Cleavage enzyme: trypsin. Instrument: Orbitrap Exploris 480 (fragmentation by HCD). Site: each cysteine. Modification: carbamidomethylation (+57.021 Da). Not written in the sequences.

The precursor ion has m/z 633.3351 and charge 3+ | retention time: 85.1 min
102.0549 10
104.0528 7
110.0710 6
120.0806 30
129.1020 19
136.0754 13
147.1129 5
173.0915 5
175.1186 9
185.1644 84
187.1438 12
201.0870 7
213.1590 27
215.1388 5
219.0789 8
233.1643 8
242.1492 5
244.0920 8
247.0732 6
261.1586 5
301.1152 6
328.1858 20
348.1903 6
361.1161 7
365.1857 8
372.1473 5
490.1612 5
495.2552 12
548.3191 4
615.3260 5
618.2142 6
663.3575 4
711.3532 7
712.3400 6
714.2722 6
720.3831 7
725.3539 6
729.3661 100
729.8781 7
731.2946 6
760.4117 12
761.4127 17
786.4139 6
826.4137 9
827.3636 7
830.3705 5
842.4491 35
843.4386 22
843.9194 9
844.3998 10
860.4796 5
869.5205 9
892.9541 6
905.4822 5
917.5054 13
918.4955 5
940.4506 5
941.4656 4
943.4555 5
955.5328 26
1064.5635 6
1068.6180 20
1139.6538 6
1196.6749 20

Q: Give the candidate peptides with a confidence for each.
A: IVDMNEGALLLPHFNSK
P(correct): 99%

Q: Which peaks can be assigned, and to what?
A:
* 102.0549 = E immonium
* 104.0528 = M immonium
* 110.0710 = H immonium
* 120.0806 = F immonium
* 129.1020 = y1-H2O
* 147.1129 = y1
* 185.1644 = a2
* 213.1590 = b2
* 219.0789 = DM-CO internal
* 242.1492 = GAL internal
* 244.0920 = NE internal
* 247.0732 = DM internal
* 301.1152 = NEG internal
* 328.1858 = b3
* 348.1903 = y3
* 361.1161 = DMN internal
* 365.1857 = y6++
* 372.1473 = NEGA internal
* 490.1612 = DMNE internal
* 495.2552 = y4
* 663.3575 = y12++
* 711.3532 = y6-H2O
* 712.3400 = y6-NH3
* 720.3831 = y13++
* 729.3661 = y6
* 830.3705 = b8
* 842.4491 = y7
* 892.9541 = y16++
* 943.4555 = b9
* 955.5328 = y8
* 1068.6180 = y9
* 1139.6538 = y10
* 1196.6749 = y11